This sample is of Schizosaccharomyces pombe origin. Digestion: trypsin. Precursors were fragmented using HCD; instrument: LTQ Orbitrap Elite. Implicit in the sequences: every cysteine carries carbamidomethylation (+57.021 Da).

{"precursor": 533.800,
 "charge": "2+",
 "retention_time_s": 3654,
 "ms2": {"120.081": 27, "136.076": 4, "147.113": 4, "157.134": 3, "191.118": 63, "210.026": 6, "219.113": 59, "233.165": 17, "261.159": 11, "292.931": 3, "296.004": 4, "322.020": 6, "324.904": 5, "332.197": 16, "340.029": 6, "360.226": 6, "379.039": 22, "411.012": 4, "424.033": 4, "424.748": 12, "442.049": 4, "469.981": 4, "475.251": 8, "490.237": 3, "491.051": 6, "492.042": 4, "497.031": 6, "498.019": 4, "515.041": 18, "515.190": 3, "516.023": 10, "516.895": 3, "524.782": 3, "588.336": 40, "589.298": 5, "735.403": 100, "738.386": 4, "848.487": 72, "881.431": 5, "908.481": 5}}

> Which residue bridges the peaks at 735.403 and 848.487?
Spacing 113.084 -> leucine or isoleucine (L/I), residue mass 113.084.

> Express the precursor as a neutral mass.
First m/z − 1.00728, then × 2: 1065.585 Da.

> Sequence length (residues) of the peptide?
Residues: 9.

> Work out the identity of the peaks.
y6 = 735.40 | y7 = 848.49 | a2 = 191.12 | b2 = 219.11 | y5 = 588.34 | imm. F = 120.08 | int(FI-CO) = 233.17 | b3 = 332.20 | y7++ = 424.75 | int(FI) = 261.16 | y4 = 475.25 | y3 = 360.23 | y1 = 147.11

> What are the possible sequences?
AFIFLDNVK (confident, 99%)

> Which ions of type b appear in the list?
b2 and b3.

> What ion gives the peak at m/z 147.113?
The ion y1 gives the peak at m/z 147.113; it corresponds to the last residue (K), charge 1+.

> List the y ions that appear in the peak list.
y1, y3, y4, y5, y6 and y7.

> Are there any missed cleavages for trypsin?
No site was missed.